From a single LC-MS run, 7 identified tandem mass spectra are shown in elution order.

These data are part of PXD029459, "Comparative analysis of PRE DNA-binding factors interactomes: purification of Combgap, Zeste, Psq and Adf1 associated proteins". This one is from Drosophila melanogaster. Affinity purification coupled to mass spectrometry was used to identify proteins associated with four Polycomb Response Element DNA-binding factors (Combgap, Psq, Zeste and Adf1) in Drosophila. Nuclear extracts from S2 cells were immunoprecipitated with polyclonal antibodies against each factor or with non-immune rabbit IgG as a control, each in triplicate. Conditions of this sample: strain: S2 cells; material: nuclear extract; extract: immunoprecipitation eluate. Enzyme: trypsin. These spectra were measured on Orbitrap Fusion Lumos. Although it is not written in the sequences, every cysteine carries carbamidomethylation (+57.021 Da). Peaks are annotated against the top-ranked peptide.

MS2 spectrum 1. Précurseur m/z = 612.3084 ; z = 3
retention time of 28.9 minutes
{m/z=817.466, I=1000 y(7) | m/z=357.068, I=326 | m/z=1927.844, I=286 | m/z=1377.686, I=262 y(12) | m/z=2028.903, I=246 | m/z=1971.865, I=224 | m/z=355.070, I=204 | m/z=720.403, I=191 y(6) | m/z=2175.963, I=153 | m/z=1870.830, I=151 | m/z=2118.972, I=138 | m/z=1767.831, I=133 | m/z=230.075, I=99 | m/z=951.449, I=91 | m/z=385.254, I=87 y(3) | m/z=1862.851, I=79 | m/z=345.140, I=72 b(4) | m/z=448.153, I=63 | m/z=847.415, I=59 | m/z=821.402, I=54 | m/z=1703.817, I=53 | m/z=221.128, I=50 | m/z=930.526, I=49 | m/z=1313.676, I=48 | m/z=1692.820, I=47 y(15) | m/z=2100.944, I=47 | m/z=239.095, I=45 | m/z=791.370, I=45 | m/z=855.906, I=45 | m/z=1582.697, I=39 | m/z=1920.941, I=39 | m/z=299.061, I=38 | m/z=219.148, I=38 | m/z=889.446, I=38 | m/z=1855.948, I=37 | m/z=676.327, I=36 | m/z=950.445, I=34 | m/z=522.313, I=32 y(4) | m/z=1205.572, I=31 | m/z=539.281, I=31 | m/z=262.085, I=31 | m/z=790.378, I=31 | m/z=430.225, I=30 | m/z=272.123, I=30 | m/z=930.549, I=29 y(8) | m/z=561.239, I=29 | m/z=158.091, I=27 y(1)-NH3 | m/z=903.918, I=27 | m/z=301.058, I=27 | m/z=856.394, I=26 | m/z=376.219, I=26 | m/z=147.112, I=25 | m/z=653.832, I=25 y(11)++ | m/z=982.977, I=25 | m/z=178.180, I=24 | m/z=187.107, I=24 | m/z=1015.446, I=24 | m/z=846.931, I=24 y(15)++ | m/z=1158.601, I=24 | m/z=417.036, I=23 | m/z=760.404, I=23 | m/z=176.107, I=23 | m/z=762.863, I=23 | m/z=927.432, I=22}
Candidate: AASDIAM[+15.9949]NDLPPTHPIR
P(correct): 0.99
Molecular formula: C78H127N23O26S

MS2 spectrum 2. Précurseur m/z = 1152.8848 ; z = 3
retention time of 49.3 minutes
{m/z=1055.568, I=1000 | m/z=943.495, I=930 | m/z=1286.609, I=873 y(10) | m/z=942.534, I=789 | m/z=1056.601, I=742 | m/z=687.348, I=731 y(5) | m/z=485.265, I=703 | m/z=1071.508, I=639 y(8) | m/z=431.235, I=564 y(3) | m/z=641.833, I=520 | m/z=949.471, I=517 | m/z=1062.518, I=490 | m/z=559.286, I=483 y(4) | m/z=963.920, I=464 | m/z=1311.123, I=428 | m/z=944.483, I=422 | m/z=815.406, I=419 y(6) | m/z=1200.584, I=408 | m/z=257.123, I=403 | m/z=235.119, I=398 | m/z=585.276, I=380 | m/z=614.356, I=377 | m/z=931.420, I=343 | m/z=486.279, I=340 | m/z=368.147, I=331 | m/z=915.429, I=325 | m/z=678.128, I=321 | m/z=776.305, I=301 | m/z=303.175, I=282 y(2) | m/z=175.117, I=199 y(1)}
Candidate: NYGAWDLQNQVLQQQQQQSQQQQQQQQR
P(correct): 0.90
Molecular formula: C143H222N50O51
Protein: LP18708p (nocte, Q9W2U7)

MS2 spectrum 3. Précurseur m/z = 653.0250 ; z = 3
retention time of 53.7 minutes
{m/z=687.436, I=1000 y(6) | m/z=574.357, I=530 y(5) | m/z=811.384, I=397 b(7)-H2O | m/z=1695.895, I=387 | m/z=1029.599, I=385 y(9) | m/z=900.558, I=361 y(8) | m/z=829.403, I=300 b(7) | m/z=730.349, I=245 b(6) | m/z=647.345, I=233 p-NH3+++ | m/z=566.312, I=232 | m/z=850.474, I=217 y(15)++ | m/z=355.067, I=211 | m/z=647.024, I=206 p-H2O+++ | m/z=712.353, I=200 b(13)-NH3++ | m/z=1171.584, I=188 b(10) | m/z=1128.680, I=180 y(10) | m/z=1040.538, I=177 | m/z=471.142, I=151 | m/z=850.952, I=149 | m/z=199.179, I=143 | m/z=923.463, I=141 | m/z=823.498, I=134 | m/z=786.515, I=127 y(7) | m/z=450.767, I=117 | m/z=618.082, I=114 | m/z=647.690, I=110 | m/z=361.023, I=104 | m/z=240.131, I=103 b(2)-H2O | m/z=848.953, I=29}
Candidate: EKNTQEVVENVIGELKK
P(correct): 0.99
Molecular formula: C84H145N23O30
Protein: AT21416p (Past1, Q8T8W3)

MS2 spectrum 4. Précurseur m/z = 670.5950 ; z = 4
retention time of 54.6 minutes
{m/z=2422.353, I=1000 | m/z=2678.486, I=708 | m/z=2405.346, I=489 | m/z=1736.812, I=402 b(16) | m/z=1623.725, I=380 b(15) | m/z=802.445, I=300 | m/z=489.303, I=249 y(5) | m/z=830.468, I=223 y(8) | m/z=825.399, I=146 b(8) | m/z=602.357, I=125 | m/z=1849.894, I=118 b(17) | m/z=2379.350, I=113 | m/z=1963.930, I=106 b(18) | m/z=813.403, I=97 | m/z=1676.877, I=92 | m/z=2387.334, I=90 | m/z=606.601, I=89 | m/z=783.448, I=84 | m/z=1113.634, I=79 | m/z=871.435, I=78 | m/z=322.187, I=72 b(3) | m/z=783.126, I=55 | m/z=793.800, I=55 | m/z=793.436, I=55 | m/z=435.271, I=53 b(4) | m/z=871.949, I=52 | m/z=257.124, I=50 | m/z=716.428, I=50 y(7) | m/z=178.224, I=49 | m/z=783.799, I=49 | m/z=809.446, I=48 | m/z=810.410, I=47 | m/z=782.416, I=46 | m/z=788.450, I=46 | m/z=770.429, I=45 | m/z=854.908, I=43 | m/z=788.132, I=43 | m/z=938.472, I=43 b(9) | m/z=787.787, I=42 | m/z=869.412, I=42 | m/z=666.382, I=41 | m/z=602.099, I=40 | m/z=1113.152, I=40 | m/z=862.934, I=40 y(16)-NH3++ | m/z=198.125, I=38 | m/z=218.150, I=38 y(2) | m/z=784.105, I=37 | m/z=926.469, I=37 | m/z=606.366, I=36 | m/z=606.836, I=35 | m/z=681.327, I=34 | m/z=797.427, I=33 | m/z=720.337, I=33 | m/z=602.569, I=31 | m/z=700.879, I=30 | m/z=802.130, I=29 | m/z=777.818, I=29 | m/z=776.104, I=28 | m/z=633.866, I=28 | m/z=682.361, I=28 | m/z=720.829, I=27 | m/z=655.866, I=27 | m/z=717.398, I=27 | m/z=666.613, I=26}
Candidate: ALHIMDSGIGM[+15.9949]THQDLINNLGTIAK
P(correct): 0.90
Molecular formula: C114H191N33O37S2

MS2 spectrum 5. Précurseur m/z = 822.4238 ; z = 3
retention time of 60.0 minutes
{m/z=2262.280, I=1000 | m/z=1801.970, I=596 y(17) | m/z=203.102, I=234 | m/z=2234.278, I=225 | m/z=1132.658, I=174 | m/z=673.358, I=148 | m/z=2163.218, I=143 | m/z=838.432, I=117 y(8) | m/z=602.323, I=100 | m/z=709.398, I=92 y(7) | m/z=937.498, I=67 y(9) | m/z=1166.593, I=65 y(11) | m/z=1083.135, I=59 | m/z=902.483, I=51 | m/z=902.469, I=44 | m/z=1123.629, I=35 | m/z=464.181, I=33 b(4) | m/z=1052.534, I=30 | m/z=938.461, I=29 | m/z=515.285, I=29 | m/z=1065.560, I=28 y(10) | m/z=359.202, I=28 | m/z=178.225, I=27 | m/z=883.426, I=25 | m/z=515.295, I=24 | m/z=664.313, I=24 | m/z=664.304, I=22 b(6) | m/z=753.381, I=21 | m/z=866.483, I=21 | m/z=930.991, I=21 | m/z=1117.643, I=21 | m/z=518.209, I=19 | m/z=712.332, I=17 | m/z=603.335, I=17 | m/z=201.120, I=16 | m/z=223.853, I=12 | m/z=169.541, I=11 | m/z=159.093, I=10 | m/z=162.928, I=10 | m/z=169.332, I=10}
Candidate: GYNEVTPPTLVQTQVEGGSTLFK
P(correct): 0.90
Molecular formula: C110H173N27O37
Protein: Asparagine--tRNA ligase, cytoplasmic (AsnRS, Q9V434)

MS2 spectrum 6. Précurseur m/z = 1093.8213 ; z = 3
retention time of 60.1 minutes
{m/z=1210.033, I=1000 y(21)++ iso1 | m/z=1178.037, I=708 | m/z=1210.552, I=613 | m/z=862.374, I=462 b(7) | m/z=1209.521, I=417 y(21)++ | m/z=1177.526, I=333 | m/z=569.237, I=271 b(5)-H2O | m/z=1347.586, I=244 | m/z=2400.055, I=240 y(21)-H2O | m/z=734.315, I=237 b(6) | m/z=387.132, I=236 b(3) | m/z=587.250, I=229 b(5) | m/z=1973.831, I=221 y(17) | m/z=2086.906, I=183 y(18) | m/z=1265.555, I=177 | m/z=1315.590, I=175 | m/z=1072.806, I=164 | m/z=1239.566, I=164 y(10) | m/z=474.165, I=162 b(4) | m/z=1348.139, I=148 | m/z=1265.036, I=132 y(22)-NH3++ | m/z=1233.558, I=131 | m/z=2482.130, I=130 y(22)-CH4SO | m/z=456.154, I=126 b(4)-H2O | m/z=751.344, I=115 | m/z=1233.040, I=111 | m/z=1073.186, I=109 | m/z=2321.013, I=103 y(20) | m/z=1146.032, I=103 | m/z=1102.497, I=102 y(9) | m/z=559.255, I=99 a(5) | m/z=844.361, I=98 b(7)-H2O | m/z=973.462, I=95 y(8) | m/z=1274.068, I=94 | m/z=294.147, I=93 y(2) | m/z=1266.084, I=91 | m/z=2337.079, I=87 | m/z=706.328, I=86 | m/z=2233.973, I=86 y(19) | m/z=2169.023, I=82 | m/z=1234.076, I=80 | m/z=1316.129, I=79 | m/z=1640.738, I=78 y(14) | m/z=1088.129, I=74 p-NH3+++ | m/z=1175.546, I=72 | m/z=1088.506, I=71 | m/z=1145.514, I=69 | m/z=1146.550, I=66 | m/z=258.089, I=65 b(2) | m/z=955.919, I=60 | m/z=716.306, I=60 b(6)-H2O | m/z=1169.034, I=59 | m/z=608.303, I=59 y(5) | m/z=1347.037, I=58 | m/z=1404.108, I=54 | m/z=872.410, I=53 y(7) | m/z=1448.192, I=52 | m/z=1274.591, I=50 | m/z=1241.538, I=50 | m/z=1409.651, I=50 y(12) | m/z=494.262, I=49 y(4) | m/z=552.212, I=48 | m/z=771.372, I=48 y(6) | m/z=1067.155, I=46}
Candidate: CPESLFQPSFLGM[+15.9949]EACGIHETTYNSIM[+15.9949]K
P(correct): 0.99
Molecular formula: C141H215N35O47S4
Protein: Actin-42A (Act42A, P02572)

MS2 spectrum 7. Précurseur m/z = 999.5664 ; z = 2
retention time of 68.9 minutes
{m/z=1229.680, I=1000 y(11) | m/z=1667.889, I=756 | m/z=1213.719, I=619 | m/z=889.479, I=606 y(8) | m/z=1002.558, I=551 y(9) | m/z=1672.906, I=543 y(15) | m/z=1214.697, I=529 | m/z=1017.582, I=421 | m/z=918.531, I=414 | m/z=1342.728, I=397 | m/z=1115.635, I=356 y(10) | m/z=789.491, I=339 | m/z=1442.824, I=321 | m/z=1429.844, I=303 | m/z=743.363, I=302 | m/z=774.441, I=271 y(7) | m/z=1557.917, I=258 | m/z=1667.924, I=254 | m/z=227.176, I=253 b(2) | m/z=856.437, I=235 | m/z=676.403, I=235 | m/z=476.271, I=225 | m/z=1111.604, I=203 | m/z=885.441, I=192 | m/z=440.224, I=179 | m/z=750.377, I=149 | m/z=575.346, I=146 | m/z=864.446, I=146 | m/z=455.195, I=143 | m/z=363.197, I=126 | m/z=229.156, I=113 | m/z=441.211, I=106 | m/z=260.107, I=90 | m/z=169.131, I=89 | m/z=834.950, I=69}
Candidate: LLVDQSLNLLDSLNTALR
P(correct): 0.90
Molecular formula: C87H152N24O29